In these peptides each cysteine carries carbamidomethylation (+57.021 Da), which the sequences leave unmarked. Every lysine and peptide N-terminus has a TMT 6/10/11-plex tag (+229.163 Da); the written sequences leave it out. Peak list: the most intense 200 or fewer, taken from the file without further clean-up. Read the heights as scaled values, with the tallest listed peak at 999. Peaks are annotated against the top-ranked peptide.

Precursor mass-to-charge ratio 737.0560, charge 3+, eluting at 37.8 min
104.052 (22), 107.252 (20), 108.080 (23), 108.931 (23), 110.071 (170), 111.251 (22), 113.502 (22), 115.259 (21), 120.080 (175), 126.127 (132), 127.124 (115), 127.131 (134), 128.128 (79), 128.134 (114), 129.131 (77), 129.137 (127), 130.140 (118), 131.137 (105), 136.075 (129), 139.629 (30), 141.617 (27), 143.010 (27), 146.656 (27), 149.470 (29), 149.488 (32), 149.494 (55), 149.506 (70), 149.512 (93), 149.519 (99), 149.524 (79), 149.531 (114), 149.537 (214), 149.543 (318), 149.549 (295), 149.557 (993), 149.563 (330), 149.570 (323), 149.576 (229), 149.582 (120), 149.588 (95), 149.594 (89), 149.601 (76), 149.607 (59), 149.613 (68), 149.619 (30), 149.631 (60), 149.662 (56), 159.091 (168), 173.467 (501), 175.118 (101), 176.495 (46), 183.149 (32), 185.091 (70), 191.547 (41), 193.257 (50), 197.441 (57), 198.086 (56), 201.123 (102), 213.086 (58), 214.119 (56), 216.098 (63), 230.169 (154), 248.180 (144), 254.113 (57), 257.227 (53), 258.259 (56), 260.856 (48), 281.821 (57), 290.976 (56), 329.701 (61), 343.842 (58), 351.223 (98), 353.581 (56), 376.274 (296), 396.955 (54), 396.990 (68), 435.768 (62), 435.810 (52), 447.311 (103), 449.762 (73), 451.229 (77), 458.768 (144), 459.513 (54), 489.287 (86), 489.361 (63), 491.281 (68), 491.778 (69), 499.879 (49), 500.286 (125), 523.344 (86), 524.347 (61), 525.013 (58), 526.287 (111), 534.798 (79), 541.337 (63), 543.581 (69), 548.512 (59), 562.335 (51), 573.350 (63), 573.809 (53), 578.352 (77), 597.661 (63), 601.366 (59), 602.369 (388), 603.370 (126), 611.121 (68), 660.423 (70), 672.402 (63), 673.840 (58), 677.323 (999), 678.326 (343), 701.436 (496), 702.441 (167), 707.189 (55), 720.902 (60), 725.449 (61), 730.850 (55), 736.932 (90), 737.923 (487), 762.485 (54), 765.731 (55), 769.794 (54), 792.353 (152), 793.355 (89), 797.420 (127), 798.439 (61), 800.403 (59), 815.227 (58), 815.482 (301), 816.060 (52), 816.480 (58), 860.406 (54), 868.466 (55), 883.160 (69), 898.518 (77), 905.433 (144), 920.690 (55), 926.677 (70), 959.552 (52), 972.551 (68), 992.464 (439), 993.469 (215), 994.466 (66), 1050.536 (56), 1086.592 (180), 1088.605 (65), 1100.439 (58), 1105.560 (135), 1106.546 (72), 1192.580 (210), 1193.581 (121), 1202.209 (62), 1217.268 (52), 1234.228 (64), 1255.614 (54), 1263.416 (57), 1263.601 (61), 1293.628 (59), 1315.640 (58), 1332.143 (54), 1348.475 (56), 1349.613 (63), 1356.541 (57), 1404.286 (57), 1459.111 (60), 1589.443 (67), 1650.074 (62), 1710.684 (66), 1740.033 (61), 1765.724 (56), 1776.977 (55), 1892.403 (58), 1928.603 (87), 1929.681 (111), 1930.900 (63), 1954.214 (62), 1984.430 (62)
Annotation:
mz,ion
120.080,F immonium
126.127,reporter ion
127.124,reporter ion
127.131,reporter ion
128.128,reporter ion
128.134,reporter ion
129.131,reporter ion
129.137,reporter ion
130.140,reporter ion
131.137,reporter ion
175.118,y1
230.169,whole tag
451.229,y3
489.287,b3
602.369,b4
603.370,b4 13C
677.323,y5
678.326,y5 13C
701.436,b5
702.441,b5 13C
792.353,y6
793.355,y6 13C
815.482,b6
816.480,b6 13C
898.518,b7-H2O
905.433,y7
992.464,y8
993.469,y8 13C
994.466,y8 13C2
1086.592,b9-H2O
1192.580,y10
1193.581,y10 13C
1293.628,y11
Proposed sequence: TGTLVNTTSLSIDPEEFR - secure
Modifications: only the fixed ones
Monoisotopic mass: 2208.1477 Da
Precursor mass error: -0.7 ppm
Matched intensity: 33%
Backbone bonds with an ion: 12 of 17
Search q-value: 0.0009
Protein: Putative chaperone binding protein (CTHT_0043630, G0S8W2)
Residues: 189-206
Neutral mass: 2208.146 Da
Residues the ladder does not order: T1-T3, S9-L10, P14-E15, E16-F17

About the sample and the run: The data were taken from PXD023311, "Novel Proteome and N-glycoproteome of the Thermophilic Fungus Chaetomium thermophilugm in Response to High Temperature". Origin (species): Thermochaetoides thermophila. Recorded for this sample: strain: CGMCC 3.17990; material: mycelium; medium: CCM medium; time: 3 days growth; temperature: 30, 50 and 55 °C mixed in one TMT set; fraction: 16. enzyme=trypsin. The spectra come from Q Exactive Plus, and fragmentation was by HCD.